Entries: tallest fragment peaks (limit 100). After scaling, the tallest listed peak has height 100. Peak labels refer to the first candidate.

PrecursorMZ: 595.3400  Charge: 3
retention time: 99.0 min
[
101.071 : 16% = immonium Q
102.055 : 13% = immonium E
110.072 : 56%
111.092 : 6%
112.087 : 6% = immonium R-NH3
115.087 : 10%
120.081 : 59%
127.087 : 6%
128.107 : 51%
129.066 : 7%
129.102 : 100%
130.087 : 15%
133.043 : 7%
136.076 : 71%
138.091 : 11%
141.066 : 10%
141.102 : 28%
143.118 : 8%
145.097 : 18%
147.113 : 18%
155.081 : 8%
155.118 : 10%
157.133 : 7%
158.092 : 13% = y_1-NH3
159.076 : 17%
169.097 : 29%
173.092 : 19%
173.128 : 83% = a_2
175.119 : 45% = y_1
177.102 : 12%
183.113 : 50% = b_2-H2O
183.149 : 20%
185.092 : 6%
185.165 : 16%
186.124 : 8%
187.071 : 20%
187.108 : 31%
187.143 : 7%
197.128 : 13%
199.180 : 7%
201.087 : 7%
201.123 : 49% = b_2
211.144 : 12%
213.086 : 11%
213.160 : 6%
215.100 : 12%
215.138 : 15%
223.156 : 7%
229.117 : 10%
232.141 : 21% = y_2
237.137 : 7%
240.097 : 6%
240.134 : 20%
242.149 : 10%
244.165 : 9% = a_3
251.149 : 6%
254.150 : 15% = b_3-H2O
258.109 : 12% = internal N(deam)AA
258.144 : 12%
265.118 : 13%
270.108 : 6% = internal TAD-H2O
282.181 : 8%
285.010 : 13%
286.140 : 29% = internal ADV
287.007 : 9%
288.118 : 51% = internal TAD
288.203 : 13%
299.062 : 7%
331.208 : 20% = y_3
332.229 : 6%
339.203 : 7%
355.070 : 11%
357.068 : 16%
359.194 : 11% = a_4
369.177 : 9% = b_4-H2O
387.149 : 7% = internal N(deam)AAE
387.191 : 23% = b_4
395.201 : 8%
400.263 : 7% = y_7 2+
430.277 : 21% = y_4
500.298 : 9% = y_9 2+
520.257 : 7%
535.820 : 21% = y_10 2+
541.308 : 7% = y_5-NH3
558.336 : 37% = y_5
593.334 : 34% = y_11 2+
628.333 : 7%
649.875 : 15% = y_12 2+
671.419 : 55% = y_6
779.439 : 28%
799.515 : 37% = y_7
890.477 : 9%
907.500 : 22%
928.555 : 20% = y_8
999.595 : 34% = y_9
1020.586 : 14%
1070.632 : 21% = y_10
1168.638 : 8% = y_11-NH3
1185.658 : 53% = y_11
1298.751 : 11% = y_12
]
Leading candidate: VTADVIN(deam)AAEKLQVVGR
Reliability: 0.90
Modified residues: deamidation on N7
Theoretical neutral mass: 1782.9840 Da
Backbone bonds with an ion: 14 of 16
Observed mass: 1782.998 Da
Residues whose order the peaks leave open: V1-T2, A3-D4

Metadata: Derived from Homo sapiens. Recorded for this sample: strain: HUVEC (primary human umbilical vein endothelial cells); material: endothelial cells; treatment: interleukin 1-beta; extract: cytoplasmic fraction; method: Q Exactive, data-dependent acquisition, label-free. enzyme=trypsin. The method of fragmentation was HCD.